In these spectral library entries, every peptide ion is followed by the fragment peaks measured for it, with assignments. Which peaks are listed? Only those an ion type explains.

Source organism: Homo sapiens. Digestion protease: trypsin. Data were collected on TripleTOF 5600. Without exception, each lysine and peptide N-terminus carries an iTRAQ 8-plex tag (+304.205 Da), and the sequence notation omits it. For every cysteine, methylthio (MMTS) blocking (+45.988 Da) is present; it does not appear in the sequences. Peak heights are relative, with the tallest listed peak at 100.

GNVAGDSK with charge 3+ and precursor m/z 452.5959
129.0665	3	int AG
173.0559	2	int GD
244.0933	2	int AGD
305.2124	13	tag ion
362.2308	18	b1
448.2795	10	a2
476.2751	100	b2
520.3391	2	y2-H2O
538.3533	2	y2
547.3457	12	a3
575.3436	37	b3
635.3585	2	y3-H2O
646.3782	4	b4
653.3762	4	y3
703.3911	2	b5
710.3954	17	y4
763.4106	1	y5-H2O
781.4327	4	y5
818.4360	2	b6
Posterior probability: 99%